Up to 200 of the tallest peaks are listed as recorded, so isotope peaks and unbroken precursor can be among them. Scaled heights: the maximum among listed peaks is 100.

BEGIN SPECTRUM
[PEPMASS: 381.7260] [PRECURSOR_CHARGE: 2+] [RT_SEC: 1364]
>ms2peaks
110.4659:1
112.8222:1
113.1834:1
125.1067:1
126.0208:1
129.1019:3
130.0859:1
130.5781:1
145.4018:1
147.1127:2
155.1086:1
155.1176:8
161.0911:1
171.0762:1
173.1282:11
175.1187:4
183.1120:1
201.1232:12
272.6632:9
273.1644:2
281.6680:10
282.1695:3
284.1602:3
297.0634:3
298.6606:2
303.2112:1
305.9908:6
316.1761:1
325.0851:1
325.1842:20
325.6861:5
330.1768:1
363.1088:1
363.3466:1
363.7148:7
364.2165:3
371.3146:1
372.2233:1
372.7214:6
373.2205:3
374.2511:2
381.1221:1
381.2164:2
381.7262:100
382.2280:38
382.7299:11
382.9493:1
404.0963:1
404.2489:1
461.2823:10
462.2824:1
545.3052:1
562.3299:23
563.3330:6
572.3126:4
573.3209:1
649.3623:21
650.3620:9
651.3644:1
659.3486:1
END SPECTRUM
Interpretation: LSTSAKR - 99%
Mods: none
Monoisotopic mass: 761.4396 Da
Mass error: -2.8 ppm
Bond coverage: 6 of 6
Measured neutral mass: 761.437 Da
Residues whose order the peaks leave open: none
Ion assignments:
175.1187,y1
303.2112,y2
374.2511,y3
461.2823,y4
562.3299,y5
281.6680,y5++
649.3623,y6
325.1842,y6++
201.1232,b2
545.3052,y5-NH3
272.6632,y5-H2O++
316.1761,y6-H2O++
183.1120,b2-H2O
284.1602,b3-H2O
173.1282,a2
372.7214,parent-H2O++
381.7262,parent++
273.1644,y5-H2O++ isotope
282.1695,y5++ isotope
325.6861,y6++ isotope
373.2205,parent-H2O++ isotope
382.2280,parent++ isotope
382.7299,parent++ 2nd isotope
462.2824,y4 isotope
563.3330,y5 isotope
650.3620,y6 isotope
651.3644,y6 2nd isotope

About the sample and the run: The biological source of the sample is Homo sapiens. Frag. method: HCD.